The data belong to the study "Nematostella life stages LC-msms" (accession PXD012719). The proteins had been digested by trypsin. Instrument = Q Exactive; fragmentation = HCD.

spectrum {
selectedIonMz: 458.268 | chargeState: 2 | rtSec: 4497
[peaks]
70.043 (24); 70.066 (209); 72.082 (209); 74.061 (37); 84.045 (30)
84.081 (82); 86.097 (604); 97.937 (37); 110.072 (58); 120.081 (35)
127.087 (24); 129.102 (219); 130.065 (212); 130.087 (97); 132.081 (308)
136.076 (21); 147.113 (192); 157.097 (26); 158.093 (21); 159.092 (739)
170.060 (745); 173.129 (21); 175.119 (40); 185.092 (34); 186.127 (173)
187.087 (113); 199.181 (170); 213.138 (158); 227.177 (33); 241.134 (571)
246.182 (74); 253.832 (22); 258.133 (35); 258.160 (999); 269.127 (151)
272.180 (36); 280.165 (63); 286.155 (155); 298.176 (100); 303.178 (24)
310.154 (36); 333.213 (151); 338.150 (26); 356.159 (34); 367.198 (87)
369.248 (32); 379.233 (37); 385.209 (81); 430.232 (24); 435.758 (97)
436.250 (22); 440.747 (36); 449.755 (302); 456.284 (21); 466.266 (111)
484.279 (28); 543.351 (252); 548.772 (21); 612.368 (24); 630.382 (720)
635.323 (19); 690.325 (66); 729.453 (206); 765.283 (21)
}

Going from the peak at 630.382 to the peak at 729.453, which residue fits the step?
Difference 99.071, in line with valine (V) (residue mass 99.068).

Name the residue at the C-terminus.
It is lysine (K).

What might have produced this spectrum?
WVSPLSVK [high]

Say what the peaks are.
imm(P) 70.066, imm(V) 72.082, imm(K-NH3) 84.081, imm(L/I) 86.097, y1-H2O 129.102, y1-NH3 130.087, y1 147.113, internal SP-CO 157.097, imm(W) 159.092, internal SP 185.092, y2 246.182, a2 258.160, y5 2+ 272.180, internal SPL-H2O 280.165, b2 286.155, internal SPL 298.176, y3 333.213, internal SPLS 385.209, precursor-NH3 2+ 449.755, y5 543.351, y6-H2O 612.368, y6 630.382, y7 729.453